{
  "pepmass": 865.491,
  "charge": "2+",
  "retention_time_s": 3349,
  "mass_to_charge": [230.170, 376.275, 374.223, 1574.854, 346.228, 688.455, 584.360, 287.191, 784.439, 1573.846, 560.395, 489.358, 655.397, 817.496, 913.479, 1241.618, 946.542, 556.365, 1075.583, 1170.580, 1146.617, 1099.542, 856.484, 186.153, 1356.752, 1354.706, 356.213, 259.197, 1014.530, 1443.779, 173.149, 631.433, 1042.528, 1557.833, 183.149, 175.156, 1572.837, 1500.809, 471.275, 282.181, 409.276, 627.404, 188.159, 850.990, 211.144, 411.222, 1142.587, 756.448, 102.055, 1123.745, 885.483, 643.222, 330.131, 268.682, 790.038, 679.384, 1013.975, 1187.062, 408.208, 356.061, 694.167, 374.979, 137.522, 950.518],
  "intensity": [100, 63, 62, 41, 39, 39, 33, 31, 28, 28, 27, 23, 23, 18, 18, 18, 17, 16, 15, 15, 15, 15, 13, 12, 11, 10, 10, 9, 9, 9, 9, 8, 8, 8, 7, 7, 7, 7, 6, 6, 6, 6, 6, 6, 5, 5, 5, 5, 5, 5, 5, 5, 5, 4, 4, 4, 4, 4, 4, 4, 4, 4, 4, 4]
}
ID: [TMT6plex]-GSPLAEEEGAALK[TMT6plex] (99%)
Mods: a TMT 6/10/11-plex tag on the N-terminus and a TMT 6/10/11-plex tag on K13
Formula: C70[13C]8H130N16[15N]2O25
Theoretical neutral mass: 1728.9664 Da
Cleavages seen: 12 of 12
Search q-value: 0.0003
Protein's organism: Oryctolagus cuniculus
Measured neutral mass: 1728.967 Da
Residues the ladder does not order: none
Ion assignments: imm. E = 102.055, PL-CO internal = 183.149, PL internal = 211.144, cleaved tag = 230.170, a1 = 259.197, PLA internal = 282.181, b1 = 287.191, AEE internal = 330.131, a2 = 346.228, b2-H2O = 356.213, b2 = 374.223, y1 = 376.275, PLAE internal = 411.222, b3 = 471.275, y2 = 489.358, a4 = 556.365, y3 = 560.395, b4 = 584.360, a5 = 627.404, y4 = 631.433, b5 = 655.397, y5 = 688.455, a6 = 756.448, b6 = 784.439, y6 = 817.496, p-H2O++ = 856.484, a7 = 885.483, b7 = 913.479, y7 = 946.542, a8 = 1014.530, b8 = 1042.528, y8 = 1075.583, b9 = 1099.542, a10 = 1142.587, y9 = 1146.617, b10 = 1170.580, b11 = 1241.618, b12 = 1354.706, y11 = 1356.752, y12 = 1443.779

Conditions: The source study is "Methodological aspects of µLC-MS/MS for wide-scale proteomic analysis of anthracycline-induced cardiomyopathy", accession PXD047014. Source species: Oryctolagus cuniculus. Sample conditions: strain: New Zealand White; material: left ventricular myocardium; tmt channels: daunorubicin-treated and saline control, 3 animals each. Digestion: trypsin. MS instrument: Q Exactive | fragmentation: HCD.